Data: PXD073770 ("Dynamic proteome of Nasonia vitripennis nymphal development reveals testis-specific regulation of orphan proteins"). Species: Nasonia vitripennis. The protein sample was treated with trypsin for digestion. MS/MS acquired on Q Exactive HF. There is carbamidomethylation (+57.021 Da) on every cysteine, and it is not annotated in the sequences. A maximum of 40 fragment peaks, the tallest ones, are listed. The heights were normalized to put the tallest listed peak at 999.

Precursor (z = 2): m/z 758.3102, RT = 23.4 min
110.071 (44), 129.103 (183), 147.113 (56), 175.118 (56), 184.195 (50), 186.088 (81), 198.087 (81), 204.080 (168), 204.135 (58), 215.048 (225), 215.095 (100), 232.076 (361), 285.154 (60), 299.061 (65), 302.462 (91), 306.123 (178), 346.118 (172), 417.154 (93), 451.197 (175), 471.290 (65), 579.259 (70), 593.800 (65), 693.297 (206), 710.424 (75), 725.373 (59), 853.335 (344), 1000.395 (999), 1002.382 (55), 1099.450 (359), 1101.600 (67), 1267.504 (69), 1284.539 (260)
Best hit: ACGQVFCNQCSGK (confidence 99%)
Elemental formula: C59H94N20O21S3 | Monoisotopic mass: 1514.6065 Da | Precursor mass error: -0.4 ppm | Share of listed intensity explained: 74% | Bond coverage: 9 of 12 | Residues the ladder does not order: A1-C2, G3-Q4, C10-S11
Labelled peaks:
m/z 129.103: y1-H2O
m/z 147.113: y1
m/z 186.088: int(GQ)
m/z 204.080: a2
m/z 204.135: y2
m/z 232.076: b2
m/z 285.154: int(GQV)
m/z 346.118: int(CGQ)
m/z 417.154: b4
m/z 451.197: y4
m/z 579.259: y5
m/z 693.297: y6
m/z 853.335: y7
m/z 1000.395: y8
m/z 1099.450: y9
m/z 1267.504: y11-NH3
m/z 1284.539: y11